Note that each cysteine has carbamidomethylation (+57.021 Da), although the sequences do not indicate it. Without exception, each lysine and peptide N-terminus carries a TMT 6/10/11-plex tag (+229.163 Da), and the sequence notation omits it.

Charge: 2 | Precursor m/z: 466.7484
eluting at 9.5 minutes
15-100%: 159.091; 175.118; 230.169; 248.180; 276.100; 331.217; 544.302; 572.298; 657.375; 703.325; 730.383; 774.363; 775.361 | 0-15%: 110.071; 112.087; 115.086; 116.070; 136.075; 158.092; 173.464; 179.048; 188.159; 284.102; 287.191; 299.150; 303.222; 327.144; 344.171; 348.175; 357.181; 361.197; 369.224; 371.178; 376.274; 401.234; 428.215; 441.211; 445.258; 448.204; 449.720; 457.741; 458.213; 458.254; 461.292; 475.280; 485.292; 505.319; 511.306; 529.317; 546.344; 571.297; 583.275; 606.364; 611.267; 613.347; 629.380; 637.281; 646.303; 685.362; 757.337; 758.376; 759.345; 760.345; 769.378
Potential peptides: {"GGGGNWR": "98%"}
Mods: only the fixed ones | Calculated mass: 931.4827 Da | Bond coverage: 5 of 6 | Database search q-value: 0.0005 | Order taken from the database: none
Fragment matches:
572.298 → b(5)
175.118 → y(1)
159.091 → imm W
230.169 → intact tag
730.383 → a(6)
544.302 → a(5)
458.254 → b(4)
158.092 → y(1)-NH3
344.171 → y(2)-NH3
758.376 → b(6)
112.087 → imm R-NH3
646.303 → y(6)
361.197 → y(2)
401.234 → b(3)
287.191 → b(1)
457.741 → precursor-H2O²⁺
458.213 → y(3)-NH3

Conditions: Organism: Thermochaetoides thermophila. Recorded for this sample: strain: CGMCC 3.17990; material: mycelium; medium: CCM medium; time: 3 days growth; temperature: 30, 50 and 55 °C mixed in one TMT set; fraction: 11. Digestion: trypsin. Mass spectrometer: Q Exactive Plus. Fragmentation method: HCD.